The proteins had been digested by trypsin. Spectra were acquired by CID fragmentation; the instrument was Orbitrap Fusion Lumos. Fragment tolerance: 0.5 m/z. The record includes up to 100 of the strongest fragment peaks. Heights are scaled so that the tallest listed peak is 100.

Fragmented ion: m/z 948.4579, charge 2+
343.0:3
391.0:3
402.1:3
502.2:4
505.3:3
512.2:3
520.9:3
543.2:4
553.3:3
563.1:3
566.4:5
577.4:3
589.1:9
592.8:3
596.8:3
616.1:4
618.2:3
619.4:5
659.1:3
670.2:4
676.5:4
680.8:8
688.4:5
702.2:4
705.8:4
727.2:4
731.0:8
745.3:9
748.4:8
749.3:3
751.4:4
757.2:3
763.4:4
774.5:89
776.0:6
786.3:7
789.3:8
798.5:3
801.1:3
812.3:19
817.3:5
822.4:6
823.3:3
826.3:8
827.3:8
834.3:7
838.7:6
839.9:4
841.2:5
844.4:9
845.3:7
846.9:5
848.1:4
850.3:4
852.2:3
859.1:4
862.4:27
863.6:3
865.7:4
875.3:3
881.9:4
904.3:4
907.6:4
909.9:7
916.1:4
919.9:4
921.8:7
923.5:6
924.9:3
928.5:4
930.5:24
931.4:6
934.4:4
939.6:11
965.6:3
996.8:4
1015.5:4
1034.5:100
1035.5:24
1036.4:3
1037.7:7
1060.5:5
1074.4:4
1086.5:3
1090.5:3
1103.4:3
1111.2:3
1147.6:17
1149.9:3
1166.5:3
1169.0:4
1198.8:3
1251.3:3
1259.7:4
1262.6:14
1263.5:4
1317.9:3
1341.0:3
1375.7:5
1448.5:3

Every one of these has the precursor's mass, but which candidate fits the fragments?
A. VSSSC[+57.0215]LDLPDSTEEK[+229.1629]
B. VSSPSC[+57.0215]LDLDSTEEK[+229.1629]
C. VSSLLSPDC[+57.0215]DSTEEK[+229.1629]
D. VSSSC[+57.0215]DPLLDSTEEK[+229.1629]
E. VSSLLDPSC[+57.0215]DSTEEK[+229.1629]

The answer is VSSSC[+57.0215]LDLPDSTEEK[+229.1629], option A. The counts of b and y ions that match are 12 for A, 8 for B, 5 for C, 8 for D and 6 for E.

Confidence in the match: 99%
Matched peaks:
505.3  y2
812.3  y12++
822.4  y5
823.3  y5 isotope
844.4  b8-H2O
862.4  b8
939.6  prec-H2O++
1034.5  y7
1035.5  y7 isotope
1074.4  b10
1147.6  y8
1262.6  y9
1263.5  y9 isotope
1375.7  y10